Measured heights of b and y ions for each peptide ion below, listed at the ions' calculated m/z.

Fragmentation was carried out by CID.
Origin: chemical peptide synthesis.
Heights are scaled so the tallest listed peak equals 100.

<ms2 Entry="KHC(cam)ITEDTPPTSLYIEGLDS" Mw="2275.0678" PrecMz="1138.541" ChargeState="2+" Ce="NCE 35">
<mz>1028.506 1086.020 1291.642 985.441 943.454 884.393 971.964 1480.710 1392.689 1756.857 1643.773 878.932 1082.494 822.390 796.372 769.366 1280.594 1367.626 633.309 520.225 1074.494 1194.589 539.276 640.324 909.456 1097.536 1507.716 1737.807 740.859 996.488 684.317 1636.759 1179.546 1885.900</mz>
<intensity>100 96 85 74 45 38 33 33 27 25 24 20 20 16 11 10 10 10 7 6 6 6 4 4 4 4 4 4 3 3 2 2 1 1</intensity>
<ann>"b18++" "b19++" "y12" "b8" "b16++" "b7" "b17++" "b13" "y13" "b15" "b14" "b15++" "b9" "b14++" "y7" "b6" "b11" "b12" "y6" "y5" "y19++" "y11" "b4" "b5" "y8" "y10" "y14" "y16" "b13++" "y9" "b12++" "y15" "b10" "b16"</ann>
</ms2>

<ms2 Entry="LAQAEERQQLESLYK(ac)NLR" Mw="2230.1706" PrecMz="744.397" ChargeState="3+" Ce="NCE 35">
<mz>735.415 1029.037 572.352 648.831 935.531 915.473 692.347 960.003 527.767 584.309 830.420 1064.573 402.246 972.495 848.499 924.484 1024.032 368.211 859.963 468.269 795.442 717.391 1054.528 1167.612 1296.654 313.187 424.753 926.469 288.203 384.224 513.267 589.332 642.309 653.362 798.410 1059.551 1177.658 1496.770 399.709 463.738 532.790 748.889</mz>
<intensity>100 40 34 33 29 28 27 24 20 20 18 17 16 13 12 11 11 9 8 7 7 5 5 5 5 4 4 4 3 3 3 3 3 3 3 3 3 3 2 2 2 2</intensity>
<ann>"y5" "b17++" "y4" "b11++" "y7" "b15++" "b12++" "y15++" "b9++" "b10++" "b14++" "y8" "y3" "b16++" "y6" "y14++" "y16++" "y5++" "y13++" "y7++" "y12++" "y11++" "b9" "b10" "b11" "b3" "y6++" "b8" "y2" "b4" "b5" "y9++" "b6" "y10++" "b7" "y17++" "y9" "b13" "b7++" "b8++" "y8++" "b13++"</ann>
</ms2>

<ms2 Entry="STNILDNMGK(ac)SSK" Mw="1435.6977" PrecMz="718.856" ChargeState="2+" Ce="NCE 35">
<mz>1021.498 908.414 793.387 548.304 416.214 321.177 529.298 1116.535 624.816 644.325 679.344 889.408 303.130 491.282 1134.582 511.253 1203.567 1290.599 1248.625 234.145 946.430 645.803 758.368 675.340</mz>
<intensity>100 76 34 32 28 23 22 22 21 16 13 11 9 9 9 8 5 5 4 3 3 2 2 1</intensity>
<ann>"y9" "y8" "y7" "y5" "b4" "y3" "b5" "b10" "y11++" "b6" "y6" "b8" "b3" "y4" "y10" "y9++" "b11" "b12" "y11" "y2" "b9" "b12++" "b7" "y12++"</ann>
</ms2>

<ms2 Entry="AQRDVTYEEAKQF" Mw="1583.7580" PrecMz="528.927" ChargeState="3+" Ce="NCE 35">
<mz>710.347 646.318 482.230 493.277 622.320 457.716 582.270 422.240 671.347 508.240 751.362 546.751 693.338 417.709 834.410 570.299 166.086 294.145 336.177 471.231 376.185 914.425 311.663 963.453 200.103 285.653 356.204 615.288 1163.533 247.142 1291.628</mz>
<intensity>100 35 25 24 22 21 20 18 17 14 14 13 13 12 8 7 6 5 5 5 4 4 3 3 2 2 2 2 2 1 1</intensity>
<ann>"b12++" "b11++" "b8++" "y4" "y5" "y7++" "b10++" "y3" "b6" "y8++" "y6" "b9++" "y11++" "b7++" "b7" "b5" "y1" "y2" "b6++" "b4" "y6++" "y7" "y5++" "b8" "b2" "b5++" "b3" "y10++" "b10" "y4++" "b11"</ann>
</ms2>

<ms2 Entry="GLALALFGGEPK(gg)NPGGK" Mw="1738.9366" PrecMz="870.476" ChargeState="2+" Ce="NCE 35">
<mz>811.442 1054.528 1201.596 997.506 1382.743 929.509 358.208 1314.680 686.424 426.271 472.251 1268.700 539.355 940.485 527.767 743.445 1385.717 749.904 785.423 693.362 800.466 841.965 601.302 355.234 657.844 714.389 1536.817 261.156 768.912 797.423 1026.562 1593.838</mz>
<intensity>100 90 55 34 31 30 29 19 15 13 13 13 12 12 8 8 8 6 6 5 5 4 3 2 2 2 2 1 1 1 1 1</intensity>
<ann>"y7" "y10" "y11" "y9" "b13" "b10" "y4" "y12" "b7" "b5" "y5" "b12" "b6" "y8" "y10++" "b8" "y13" "y14++" "y15++" "y13++" "b9" "y16++" "y11++" "b4" "y12++" "y6" "b15" "y3" "b15++" "b16++" "b11" "b16"</ann>
</ms2>

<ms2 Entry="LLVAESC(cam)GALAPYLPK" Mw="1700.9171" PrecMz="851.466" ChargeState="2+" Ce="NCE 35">
<mz>617.366 1085.566 688.403 1014.529 1458.766 801.487 929.545 1176.608 901.445 1089.576 1345.682 357.250 738.382 1305.651 1376.688 244.166 773.386 872.524 526.324 613.356 830.408 326.244</mz>
<intensity>100 64 40 24 21 13 12 12 9 8 7 6 5 5 5 4 4 4 2 2 2 1</intensity>
<ann>"y5" "b11" "y6" "b10" "b14" "y7" "y9" "y11" "b9" "y10" "b13" "y3" "y14++" "y12" "y13" "y2" "b7" "y8" "b5" "b6" "b8" "b3"</ann>
</ms2>

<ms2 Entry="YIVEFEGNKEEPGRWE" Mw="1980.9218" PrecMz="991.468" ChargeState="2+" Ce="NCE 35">
<mz>644.315 1338.621 1201.560 853.394 773.358 902.400 1330.602 824.902 1477.671 803.860 1209.579 739.339 1030.495 917.942 1144.538 1606.713 909.936 505.266 781.377 1705.782 376.223 952.441 1080.536 652.334 665.805 838.398 490.241 515.751 547.262 601.283 540.772 572.773 669.814</mz>
<intensity>100 53 45 35 26 25 23 20 19 17 17 15 13 12 10 9 7 6 5 5 4 4 4 3 3 3 2 2 2 2 1 1 1</intensity>
<ann>"y5" "b11" "y10" "y14++" "y6" "y7" "y11" "b14++" "y12" "y13++" "b10" "y12++" "y8" "b15++" "y9" "y13" "y15++" "b4" "b6" "y14" "b3" "b8" "b9" "b5" "y11++" "b7" "y3" "y8++" "y4" "y10++" "b9++" "y9++" "b11++"</ann>
</ms2>

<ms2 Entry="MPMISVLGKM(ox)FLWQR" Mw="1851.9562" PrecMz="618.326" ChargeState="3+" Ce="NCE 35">
<mz>861.465 812.939 690.876 747.419 489.257 602.341 541.284 597.826 829.431 360.141 749.409 647.360 896.445 473.225 659.326 229.101 448.726 772.410 957.526 552.784 560.257 303.178 512.773</mz>
<intensity>100 40 38 24 13 11 10 9 8 6 6 5 5 4 4 3 3 3 3 2 2 1 1</intensity>
<ann>"y14++" "y13++" "y11++" "y12++" "y3" "y4" "y8++" "y9++" "b8" "b3" "y5" "y10++" "y6" "b4" "b6" "b2" "y6++" "b7" "b9" "b10++" "b5" "y2" "y7++"</ann>
</ms2>

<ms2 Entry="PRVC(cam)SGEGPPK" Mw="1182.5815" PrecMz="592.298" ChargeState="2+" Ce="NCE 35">
<mz>584.304 600.292 786.356 398.240 843.378 470.719 341.218 244.166 940.431 422.193 543.772 930.435 254.161 513.260 657.314 671.336 519.245 527.282 831.367 1037.483</mz>
<intensity>100 95 62 48 37 16 12 9 8 7 6 6 5 5 5 4 3 3 3 1</intensity>
<ann>"y6" "b5" "b7" "y4" "b8" "b9++" "y3" "y2" "b9" "b8++" "y10++" "y9" "b2" "b4" "b6" "y7" "b10++" "y5" "y8" "b10"</ann>
</ms2>

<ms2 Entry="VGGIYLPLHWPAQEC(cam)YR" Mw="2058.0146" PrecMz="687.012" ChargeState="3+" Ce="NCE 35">
<mz>866.917 728.843 785.385 951.970 980.480 603.350 327.203 923.404 462.206 490.266 555.245 214.119 623.775 627.255 652.861 755.314 950.546 314.131</mz>
<intensity>100 39 29 16 14 10 7 7 5 5 3 2 2 2 2 2 2 1</intensity>
<ann>"y13++" "y11++" "y12++" "y15++" "y16++" "b6" "b4" "y7" "y7++" "b5" "y8++" "b3" "y9++" "y4" "b12++" "y5" "b9" "y4++"</ann>
</ms2>

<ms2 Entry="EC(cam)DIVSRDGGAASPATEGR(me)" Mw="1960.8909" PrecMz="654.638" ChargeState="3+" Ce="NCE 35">
<mz>644.336 731.368 722.861 322.672 802.405 580.754 616.272 836.916 673.326 366.188 617.260 476.246 547.283 779.403 1318.569 375.199 629.810 246.156 401.706 930.464 1231.537 290.081 516.724 518.192 545.235 551.760 743.833 873.442 1160.500 405.107 465.736 488.214 794.357 860.393 1089.463</mz>
<intensity>100 47 31 28 24 21 20 20 17 13 11 9 9 6 5 4 4 3 3 3 3 2 2 2 2 2 2 2 2 1 1 1 1 1 1</intensity>
<ann>"y6" "y7" "y15++" "y6++" "y8" "b11++" "b12++" "y17++" "y14++" "y7++" "b5" "y4" "y5" "y16++" "b13" "y3" "y13++" "y2" "y8++" "y10" "b12" "b2" "b9++" "b4" "b10++" "y12++" "b15++" "y9" "b11" "b3" "y10++" "b8++" "b16++" "b7" "b10"</ann>
</ms2>